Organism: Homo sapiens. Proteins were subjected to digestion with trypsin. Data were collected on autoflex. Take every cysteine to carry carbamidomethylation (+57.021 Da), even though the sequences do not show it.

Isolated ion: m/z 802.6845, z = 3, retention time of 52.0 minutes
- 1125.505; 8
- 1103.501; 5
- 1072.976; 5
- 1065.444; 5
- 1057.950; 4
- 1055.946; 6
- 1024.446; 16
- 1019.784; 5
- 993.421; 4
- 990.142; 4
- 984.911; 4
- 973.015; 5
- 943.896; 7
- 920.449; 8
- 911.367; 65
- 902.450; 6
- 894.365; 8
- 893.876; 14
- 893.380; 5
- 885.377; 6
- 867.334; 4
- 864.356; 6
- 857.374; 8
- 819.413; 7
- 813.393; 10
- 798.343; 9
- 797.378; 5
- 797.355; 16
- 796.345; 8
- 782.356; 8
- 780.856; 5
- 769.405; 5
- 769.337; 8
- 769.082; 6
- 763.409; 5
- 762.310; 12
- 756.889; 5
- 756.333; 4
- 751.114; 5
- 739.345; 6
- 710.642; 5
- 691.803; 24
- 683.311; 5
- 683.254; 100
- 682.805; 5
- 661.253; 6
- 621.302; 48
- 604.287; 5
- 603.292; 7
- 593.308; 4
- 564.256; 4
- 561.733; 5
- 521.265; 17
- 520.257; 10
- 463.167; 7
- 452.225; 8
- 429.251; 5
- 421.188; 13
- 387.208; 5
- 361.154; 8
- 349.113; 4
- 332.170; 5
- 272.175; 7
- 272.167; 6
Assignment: FICVTPTTCSNTIDLPM(ox)S(ph)PR
Confidence: 99%
PTMs: oxidation on M17 and phosphorylation on S18 | Theoretical neutral mass: 2405.0467 Da | Bond coverage: 11 of 19 | Source protein: Signal transducer and activator of transcription 3 (STAT3, P40763) | Taxon: Homo sapiens | Precursor neutral mass: 2405.032 Da | Order taken from the database: F1-C3, P6-T7, C9-N11, P16-S18, P19-R20
Peak identities: y5+ = 683.254, y7+ = 911.367, b5+ = 621.302, y8+ = 1024.446, b3+ = 421.188, y7-H3PO4+ = 813.393, b4+ = 520.257, y9+ = 1125.505, internal CVT = 361.154, b8+ = 920.449, y6+ = 796.345, y16++ = 943.896, y2+ = 272.175, b5-H2O+ = 603.292, b7+ = 819.413, b8-H2O+ = 902.450, internal PTTCSN = 661.253, y15++ = 893.380, a5+ = 593.308, y17++ = 993.421, y17-NH3++ = 984.911